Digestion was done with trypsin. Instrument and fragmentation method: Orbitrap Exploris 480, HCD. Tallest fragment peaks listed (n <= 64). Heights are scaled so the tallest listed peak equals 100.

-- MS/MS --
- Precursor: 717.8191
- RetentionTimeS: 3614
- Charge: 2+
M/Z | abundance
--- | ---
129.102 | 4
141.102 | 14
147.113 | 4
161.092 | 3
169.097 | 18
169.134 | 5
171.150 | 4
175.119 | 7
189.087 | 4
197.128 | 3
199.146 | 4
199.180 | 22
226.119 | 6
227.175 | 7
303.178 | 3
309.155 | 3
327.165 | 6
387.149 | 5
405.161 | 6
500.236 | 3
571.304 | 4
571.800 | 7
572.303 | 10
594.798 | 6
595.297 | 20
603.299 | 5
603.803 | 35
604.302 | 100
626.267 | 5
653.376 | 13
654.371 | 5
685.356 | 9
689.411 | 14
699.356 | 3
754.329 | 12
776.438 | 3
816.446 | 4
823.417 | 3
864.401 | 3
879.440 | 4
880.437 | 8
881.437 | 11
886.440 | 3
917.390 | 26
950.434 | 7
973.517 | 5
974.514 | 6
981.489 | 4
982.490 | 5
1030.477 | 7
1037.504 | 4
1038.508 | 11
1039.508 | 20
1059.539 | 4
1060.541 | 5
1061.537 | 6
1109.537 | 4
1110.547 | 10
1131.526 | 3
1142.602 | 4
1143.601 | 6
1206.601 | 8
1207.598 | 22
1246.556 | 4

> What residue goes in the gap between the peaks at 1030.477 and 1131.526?
That is a gap of 101.049, so it matches threonine (T) (residue mass 101.048).

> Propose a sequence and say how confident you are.
1. STDTLYQC(+57.02)YGAR - 99%

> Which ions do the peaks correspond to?
a2 161.092, y1 175.119, b2 189.087, y3 303.178, b4-H2O 387.149, b4 405.161, b5-H2O 500.236, y5 626.267, y6 754.329, y7 917.390, y8 1030.477, y9 1131.526, y10 1246.556

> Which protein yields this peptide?
ABC-three component systems C-terminal domain-containing protein (RL2160, Q1MHB3, Rhizobium johnstonii), residues 57 to 68.